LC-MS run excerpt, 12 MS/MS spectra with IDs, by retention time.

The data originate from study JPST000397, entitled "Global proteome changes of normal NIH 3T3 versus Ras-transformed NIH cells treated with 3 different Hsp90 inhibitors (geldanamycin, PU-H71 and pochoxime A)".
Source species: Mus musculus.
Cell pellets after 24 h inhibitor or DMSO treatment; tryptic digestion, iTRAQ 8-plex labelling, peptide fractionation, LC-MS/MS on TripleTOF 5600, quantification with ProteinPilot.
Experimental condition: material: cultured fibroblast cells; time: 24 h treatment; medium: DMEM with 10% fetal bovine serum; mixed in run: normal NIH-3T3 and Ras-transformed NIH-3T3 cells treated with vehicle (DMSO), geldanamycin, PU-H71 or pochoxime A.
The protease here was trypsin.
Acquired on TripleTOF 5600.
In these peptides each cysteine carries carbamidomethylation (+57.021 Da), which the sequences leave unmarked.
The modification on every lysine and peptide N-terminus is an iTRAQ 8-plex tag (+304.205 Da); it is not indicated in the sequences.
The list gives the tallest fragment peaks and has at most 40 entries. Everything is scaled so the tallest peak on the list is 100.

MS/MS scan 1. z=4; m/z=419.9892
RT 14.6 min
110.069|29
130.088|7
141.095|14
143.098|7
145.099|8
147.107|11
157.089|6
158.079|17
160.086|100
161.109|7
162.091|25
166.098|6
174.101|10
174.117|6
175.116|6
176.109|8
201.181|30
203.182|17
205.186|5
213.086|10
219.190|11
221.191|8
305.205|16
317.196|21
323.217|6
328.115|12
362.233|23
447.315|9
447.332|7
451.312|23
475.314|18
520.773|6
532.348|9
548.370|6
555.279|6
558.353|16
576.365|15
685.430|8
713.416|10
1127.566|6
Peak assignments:
110.069	H immonium
328.115	internal PDD
362.233	b1
447.315	a2
451.312	y1
475.314	b2
520.773	b7++
548.370	a3
555.279	b8-H2O++
558.353	b3-H2O
576.365	b3
685.430	a4
713.416	b4
1127.566	b8
Interpretation: GLTHPDDSVK
Match confidence: 99%
PTMs: only the fixed ones
Order not fixed by the main ion series: P5-D7

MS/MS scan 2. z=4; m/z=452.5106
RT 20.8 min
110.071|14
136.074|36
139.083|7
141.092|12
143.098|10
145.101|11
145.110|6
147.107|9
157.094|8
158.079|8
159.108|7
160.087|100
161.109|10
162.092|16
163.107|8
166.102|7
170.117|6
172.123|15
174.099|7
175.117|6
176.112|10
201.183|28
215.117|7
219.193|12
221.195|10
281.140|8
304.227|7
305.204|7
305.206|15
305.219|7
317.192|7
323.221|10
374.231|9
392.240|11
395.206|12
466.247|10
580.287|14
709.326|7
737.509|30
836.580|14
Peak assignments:
136.074	Y immonium
175.117	y1
215.117	y2-NH3
395.206	y3
466.247	y4
580.287	y5
709.326	y6
737.509	b1
836.580	b2
Interpretation: KVVYENAYGR
Match confidence: 99%
PTMs: only the fixed ones
Order not fixed by the main ion series: V3-Y4, Y8-G9

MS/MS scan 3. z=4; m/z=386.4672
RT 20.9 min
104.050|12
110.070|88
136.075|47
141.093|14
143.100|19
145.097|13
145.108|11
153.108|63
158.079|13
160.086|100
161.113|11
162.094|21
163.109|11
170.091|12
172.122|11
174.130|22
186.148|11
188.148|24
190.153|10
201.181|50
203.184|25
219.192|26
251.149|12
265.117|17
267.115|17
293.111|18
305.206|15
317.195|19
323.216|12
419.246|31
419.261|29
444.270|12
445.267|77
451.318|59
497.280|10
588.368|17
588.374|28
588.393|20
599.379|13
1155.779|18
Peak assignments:
104.050	M immonium
110.070	H immonium
136.075	Y immonium
419.261	b1
451.318	y1
497.280	y5++
588.374	y2
Interpretation: NMYELHK
Match confidence: 98%
PTMs: only the fixed ones
Order not fixed by the main ion series: Y3-L5

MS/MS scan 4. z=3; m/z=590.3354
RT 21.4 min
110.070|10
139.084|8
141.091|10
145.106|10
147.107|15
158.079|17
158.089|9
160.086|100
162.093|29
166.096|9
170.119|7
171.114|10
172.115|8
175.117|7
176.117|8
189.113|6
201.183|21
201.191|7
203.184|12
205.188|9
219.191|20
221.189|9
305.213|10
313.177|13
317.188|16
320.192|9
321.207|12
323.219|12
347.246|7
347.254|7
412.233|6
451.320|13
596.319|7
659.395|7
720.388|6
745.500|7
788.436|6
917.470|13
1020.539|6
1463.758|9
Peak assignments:
175.117	y1
305.213	tag ion
659.395	y6
788.436	y7
917.470	y8
Interpretation: KDEENILSGR
Match confidence: 90%
PTMs: only the fixed ones
Order not fixed by the main ion series: K1-D2, N5-G9

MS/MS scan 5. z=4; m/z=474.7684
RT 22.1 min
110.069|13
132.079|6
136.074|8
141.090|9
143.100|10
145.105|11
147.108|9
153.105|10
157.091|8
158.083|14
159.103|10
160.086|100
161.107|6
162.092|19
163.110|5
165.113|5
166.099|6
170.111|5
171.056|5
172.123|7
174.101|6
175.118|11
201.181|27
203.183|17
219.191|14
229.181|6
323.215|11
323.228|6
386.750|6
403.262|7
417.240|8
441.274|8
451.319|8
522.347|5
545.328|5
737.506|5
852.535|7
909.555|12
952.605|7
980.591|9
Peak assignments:
175.118	y1
417.240	y3
737.506	b1
852.535	b2
909.555	b3
980.591	b4
Interpretation: KDGALEEQIER
Match confidence: 90%
PTMs: only the fixed ones
Order not fixed by the main ion series: L5-Q8, I9-E10

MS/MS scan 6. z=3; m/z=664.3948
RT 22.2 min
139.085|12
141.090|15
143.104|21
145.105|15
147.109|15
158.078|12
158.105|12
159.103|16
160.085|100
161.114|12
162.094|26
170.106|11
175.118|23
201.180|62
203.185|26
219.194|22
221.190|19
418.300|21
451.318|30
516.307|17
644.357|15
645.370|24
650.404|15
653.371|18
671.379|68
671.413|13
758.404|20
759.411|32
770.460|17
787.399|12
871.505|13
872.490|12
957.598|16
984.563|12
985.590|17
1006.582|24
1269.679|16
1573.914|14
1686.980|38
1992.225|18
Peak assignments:
175.118	y1
418.300	b1
653.371	y6-H2O
671.379	y6
770.460	y7
1573.914	y12
Interpretation: LGQEGKVPLQSAR
Match confidence: 90%
PTMs: only the fixed ones
Order not fixed by the main ion series: G2-K6, P8-A12

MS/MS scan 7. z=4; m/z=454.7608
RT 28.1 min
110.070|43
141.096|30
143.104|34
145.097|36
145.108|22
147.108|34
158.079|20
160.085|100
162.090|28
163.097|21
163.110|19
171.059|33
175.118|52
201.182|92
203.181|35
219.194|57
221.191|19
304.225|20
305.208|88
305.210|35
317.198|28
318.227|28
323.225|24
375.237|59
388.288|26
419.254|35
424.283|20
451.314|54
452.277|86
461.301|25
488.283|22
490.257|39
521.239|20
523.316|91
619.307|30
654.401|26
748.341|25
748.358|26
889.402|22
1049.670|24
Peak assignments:
175.118	y1
305.210	tag ion
375.237	y3
424.283	a1
452.277	b1
490.257	y4
523.316	b2
619.307	y5
748.341	y6
Interpretation: FALKEEDISR
Match confidence: 99%
PTMs: only the fixed ones
Order not fixed by the main ion series: L3-K4, I8-S9

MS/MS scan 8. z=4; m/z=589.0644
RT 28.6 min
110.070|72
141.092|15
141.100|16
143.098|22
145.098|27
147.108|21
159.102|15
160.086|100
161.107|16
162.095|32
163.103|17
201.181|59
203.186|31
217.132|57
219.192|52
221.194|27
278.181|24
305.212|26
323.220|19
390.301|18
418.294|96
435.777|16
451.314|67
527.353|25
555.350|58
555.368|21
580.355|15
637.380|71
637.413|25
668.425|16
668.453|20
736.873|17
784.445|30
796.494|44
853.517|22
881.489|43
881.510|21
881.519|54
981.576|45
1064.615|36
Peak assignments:
110.070	H immonium
278.181	b2++
305.212	tag ion
390.301	a1
418.294	b1
451.314	y1
527.353	a2
555.350	b2
580.355	y2
637.380	y3
736.873	b10++
784.445	y4
796.494	b4
853.517	b5
881.510	y5
981.576	b6
1064.615	b7-H2O
Interpretation: LHLQGQTM[+15.9949]QDPFGEK
Match confidence: 99%
PTMs: oxidation on M8
Order not fixed by the main ion series: L3-Q4, T7-D10

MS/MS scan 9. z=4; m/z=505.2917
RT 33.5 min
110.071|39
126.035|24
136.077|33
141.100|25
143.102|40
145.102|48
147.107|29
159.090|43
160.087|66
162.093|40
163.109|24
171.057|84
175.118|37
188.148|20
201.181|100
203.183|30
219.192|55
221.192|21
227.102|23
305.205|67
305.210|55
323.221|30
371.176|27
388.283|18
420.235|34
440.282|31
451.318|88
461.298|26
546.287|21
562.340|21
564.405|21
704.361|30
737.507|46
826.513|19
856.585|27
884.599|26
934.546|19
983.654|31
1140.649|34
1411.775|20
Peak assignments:
175.118	y1
305.210	tag ion
546.287	y4
704.361	y6
737.507	b1
856.585	a2
983.654	b3
Interpretation: KFVPSFSAEIER
Match confidence: 90%
PTMs: only the fixed ones
Order not fixed by the main ion series: F2-V3, P4-F6, S7-A8, E9-E11

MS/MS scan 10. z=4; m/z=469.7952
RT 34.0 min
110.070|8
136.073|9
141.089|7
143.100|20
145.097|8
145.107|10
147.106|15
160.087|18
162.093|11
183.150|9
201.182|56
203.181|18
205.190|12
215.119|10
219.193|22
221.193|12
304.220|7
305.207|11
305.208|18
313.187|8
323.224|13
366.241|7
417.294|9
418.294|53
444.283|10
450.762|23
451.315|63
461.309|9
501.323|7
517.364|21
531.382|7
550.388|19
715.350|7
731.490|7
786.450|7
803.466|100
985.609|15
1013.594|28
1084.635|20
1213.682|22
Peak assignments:
305.208	tag ion
450.762	b5++
451.315	y1
461.309	b1
550.388	y2
786.450	b4-NH3
803.466	b4
985.609	a6
1013.594	b6
1084.635	b7
1213.682	b8
Interpretation: RVQDPLAELVK
Match confidence: 90%
PTMs: only the fixed ones
Order not fixed by the main ion series: V2-D4

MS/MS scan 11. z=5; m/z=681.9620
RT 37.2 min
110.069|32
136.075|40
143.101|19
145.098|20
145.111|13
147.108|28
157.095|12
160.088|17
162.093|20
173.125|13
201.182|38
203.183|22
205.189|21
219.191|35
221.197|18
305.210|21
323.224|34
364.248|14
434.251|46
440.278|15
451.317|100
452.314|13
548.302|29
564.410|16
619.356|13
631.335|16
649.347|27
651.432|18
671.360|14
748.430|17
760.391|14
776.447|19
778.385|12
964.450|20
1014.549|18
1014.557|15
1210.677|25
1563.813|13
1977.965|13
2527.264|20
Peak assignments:
110.069	H immonium
305.210	tag ion
434.251	b1
451.317	y1
671.360	b9++
776.447	b4
1014.549	b6
1210.677	b8
Interpretation: EQTLHTPVMMQTPQLTSTIMREPK
Match confidence: 90%
PTMs: only the fixed ones
Order not fixed by the main ion series: Q2-L4, H5-T6, P7-V8, M10-P23

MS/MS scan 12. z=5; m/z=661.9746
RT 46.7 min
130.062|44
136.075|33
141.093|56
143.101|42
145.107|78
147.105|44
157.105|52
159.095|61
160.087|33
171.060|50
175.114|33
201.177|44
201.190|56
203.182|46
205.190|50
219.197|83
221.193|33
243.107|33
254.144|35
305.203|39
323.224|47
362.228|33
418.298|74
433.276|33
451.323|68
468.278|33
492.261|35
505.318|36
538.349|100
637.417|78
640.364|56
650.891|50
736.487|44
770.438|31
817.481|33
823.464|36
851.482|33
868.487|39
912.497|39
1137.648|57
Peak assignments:
136.075	Y immonium
159.095	W immonium
451.323	y1
468.278	b1
538.349	y2
637.417	y3
640.364	b3
650.891	b6++
736.487	y4
851.482	b9++
868.487	b5
Interpretation: YTALDKWTNQLNSLNQAVVSK
Match confidence: 90%
PTMs: only the fixed ones
Order not fixed by the main ion series: T2-A3, L4-D5, W7-N9, Q10-A17